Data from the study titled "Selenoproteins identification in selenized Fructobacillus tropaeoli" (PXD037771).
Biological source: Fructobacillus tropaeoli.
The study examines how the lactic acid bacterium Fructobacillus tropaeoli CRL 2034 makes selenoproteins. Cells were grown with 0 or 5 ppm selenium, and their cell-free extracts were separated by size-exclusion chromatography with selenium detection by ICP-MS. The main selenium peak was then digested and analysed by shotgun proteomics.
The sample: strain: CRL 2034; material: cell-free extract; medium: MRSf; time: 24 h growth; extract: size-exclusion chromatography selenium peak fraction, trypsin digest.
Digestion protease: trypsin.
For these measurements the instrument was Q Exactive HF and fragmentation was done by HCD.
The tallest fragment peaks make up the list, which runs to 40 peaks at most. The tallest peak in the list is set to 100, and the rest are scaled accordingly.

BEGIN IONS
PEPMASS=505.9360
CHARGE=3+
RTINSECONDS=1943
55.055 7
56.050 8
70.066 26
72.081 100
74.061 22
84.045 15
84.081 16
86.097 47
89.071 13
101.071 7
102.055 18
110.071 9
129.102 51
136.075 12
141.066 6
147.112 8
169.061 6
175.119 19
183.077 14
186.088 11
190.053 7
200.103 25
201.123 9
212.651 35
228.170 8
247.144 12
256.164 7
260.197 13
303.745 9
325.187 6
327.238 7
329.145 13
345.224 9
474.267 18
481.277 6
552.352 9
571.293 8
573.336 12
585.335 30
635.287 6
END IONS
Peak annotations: 175.12 y1; 635.29 y5; 228.17 b2; 327.24 b3; 212.65 b4^2+; 552.35 b6; 571.29 y5-CH4SO; 325.19 int VPAG; 70.07 immonium P; 72.08 immonium V; 74.06 immonium T; 84.05 immonium E-H2O; 84.08 immonium K-NH3; 101.07 immonium Q; 102.06 immonium E
Possible identities:
#1 VKVPAGVETGQQM(+15.99)R (confidence 90%)
Modified residues: oxidation on M13; Monoisotopic mass: 1514.7875 Da; Bonds covered: 6 of 13; Precursor neutral mass: 1514.786 Da; Order taken from the database: V1-K2, A5-G6, V7-T9, G10-M13